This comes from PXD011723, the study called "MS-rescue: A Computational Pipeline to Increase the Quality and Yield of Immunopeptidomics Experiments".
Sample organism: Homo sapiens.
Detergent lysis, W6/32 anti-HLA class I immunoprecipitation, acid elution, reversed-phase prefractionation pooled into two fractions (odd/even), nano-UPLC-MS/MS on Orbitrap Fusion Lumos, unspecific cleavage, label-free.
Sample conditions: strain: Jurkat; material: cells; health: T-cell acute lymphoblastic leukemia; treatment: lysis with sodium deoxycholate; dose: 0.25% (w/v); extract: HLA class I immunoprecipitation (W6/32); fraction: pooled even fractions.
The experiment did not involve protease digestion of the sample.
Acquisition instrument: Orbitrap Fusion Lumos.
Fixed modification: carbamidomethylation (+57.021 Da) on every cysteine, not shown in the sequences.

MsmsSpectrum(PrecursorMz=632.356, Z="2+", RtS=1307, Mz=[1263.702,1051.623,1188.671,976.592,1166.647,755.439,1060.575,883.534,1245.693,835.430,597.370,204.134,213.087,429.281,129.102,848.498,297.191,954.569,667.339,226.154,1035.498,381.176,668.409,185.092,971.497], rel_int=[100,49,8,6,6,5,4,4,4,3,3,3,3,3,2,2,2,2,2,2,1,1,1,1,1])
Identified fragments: 204.134 is y2+, 429.281 is y4+, 597.370 is y6+, 668.409 is y7+, 755.439 is y8+, 883.534 is y9+, 954.569 is y10+, 1051.623 is y11+, 1166.647 is y12+, 213.087 is b2+, 381.176 is b4+, 667.339 is b7+, 835.430 is b9+, 1060.575 is b11+, 1188.671 is b12+, 185.092 is a2+, 1263.702 is p+, 226.154 is int(PK), 297.191 is int(PAK)
Best hit: PDPAKSAPAPKKG
Conf.: 99%
Runners-up: none
Modified residues: none
Formula: C56H94N16O17
Calculated monoisotopic mass: 1262.6983 Da
Share of listed intensity explained: 92%
Neutral mass: 1262.697 Da
Order taken from the database: P8-A9, P10-K11